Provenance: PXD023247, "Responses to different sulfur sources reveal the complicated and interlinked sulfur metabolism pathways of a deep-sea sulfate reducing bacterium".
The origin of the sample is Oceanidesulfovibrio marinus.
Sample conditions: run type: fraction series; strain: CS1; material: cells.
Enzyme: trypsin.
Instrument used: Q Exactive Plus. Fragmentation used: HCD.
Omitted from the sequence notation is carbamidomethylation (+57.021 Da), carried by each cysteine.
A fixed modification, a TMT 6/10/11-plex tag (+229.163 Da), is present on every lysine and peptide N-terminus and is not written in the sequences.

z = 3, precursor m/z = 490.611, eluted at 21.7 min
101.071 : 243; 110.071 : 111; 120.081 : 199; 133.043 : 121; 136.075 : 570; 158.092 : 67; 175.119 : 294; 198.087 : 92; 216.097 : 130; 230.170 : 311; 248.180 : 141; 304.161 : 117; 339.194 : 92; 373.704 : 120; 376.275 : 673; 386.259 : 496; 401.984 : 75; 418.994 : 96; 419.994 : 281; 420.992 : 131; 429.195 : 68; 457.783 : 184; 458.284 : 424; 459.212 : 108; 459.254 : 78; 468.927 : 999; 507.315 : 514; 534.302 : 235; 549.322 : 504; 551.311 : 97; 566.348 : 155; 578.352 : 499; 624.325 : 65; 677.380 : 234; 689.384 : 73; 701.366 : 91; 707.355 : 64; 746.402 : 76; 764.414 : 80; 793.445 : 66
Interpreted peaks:
  101.071 Imm-Q
  136.075 Imm-Y
  198.087 internal QS-H2O
  216.097 internal QS
  230.170 cleaved tag
  376.275 y1
  386.259 b2
  507.315 y2
  549.322 b3
  578.352 y3
  677.380 b4
  689.384 y4-NH3
  746.402 b5-H2O
  764.414 b5
  793.445 y5
Putative peptide: GVYQSQAMK (confidence 99%)
Monoisotopic mass: 1468.8114 Da
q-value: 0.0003
From protein: Uncharacterized protein (E8L03_18210, A0ABX6NL32)
Position in protein: 19-27